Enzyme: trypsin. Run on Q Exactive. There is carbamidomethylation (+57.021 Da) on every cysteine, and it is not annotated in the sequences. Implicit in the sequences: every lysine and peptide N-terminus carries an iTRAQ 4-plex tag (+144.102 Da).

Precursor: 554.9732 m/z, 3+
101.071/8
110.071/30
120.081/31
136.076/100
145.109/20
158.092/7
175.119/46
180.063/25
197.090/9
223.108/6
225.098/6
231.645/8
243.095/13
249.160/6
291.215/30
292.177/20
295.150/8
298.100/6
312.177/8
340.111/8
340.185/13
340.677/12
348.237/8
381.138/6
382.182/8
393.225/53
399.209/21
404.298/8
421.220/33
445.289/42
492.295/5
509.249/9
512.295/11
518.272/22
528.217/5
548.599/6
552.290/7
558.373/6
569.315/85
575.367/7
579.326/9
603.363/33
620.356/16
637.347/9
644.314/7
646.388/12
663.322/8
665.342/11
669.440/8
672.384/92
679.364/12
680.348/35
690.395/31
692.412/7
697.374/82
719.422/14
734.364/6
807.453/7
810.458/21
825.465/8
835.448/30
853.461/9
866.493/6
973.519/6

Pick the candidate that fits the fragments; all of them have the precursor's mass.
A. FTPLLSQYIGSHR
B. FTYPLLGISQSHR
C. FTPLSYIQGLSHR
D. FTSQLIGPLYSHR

Selected: C, FTPLSYIQGLSHR. Compare the matched b and y ions: 7 for A, 5 for B, 13 for C and 5 for D.

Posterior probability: 99%
Labelled peaks:
imm. Y 136.076
b5-H2O 672.384
y5 569.315
y6 697.374
b2 393.225
y1 175.119
y6-NH3 680.348
b4 603.363
imm. F 120.081
b5 690.395
imm. H 110.071
b6-H2O 835.448
y7 810.458
y3 399.209
whole tag 145.109
b1 292.177
y6-H2O^2 340.185
y6-H2O 679.364
y6-NH3^2 340.677
y4 512.295
b6 853.461
y2 312.177
y2-NH3 295.150
imm. Q 101.071
a6 825.465
y3-NH3 382.182
y5-NH3 552.290
a4 575.367
y1-NH3 158.092
int(SH) 225.098
y8 973.519